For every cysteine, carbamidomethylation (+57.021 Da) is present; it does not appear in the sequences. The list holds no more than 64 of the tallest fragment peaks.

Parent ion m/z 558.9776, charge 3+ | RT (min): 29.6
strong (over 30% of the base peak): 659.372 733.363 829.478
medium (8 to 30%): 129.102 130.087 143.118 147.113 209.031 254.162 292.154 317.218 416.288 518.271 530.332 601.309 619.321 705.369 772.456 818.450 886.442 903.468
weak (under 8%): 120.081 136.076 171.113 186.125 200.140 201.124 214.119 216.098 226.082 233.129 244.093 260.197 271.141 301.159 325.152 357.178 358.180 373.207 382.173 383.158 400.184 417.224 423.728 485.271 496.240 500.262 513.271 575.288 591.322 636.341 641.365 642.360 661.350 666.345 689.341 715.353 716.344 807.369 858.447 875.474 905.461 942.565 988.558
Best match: RPYTTNLGLENVGIK, 99%
PTMs: none
Elemental formula: C74H123N21O23
Theoretical neutral mass: 1673.9101 Da
Error: +0.5 ppm
Explained intensity: 82%
Order not shown by the fragments: R1-P2
Assignments: 129.102 (y1-18), 130.087 (y1-17), 136.076 (imm. Y), 143.118 (int. LG-28), 147.113 (y1), 171.113 (int. LG), 186.125 (int. NV-28), 214.119 (int. NV), 216.098 (int. TN), 226.082 (int. EN-18), 244.093 (int. EN), 254.162 (b2), 260.197 (y2), 271.141 (int. NVG), 301.159 (b5-18^2), 317.218 (y3), 357.178 (int. LEN), 358.180 (b6-18^2), 400.184 (int. ENVG), 416.288 (y4), 417.224 (b3), 423.728 (b7^2), 500.262 (b4-18), 518.271 (b4), 530.332 (y5), 591.322 (a5), 601.309 (b5-18), 619.321 (b5), 641.365 (y6-18), 659.372 (y6), 705.369 (a6), 715.353 (b6-18), 733.363 (b6), 772.456 (y7), 829.478 (y8), 875.474 (a8), 886.442 (b8-17), 903.468 (b8), 942.565 (y9)

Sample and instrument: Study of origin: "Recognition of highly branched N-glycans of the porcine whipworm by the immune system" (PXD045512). The analysed material came from Trichuris suis. SDS-PAGE band excised, reduced, alkylated, in-gel trypsin digestion; nano-LC on Acclaim PepMap C18 (25 cm) with acetonitrile/formic acid gradient; Q Exactive HF Orbitrap, positive mode, top-10 HCD data-dependent acquisition. Protein digestion was performed with trypsin.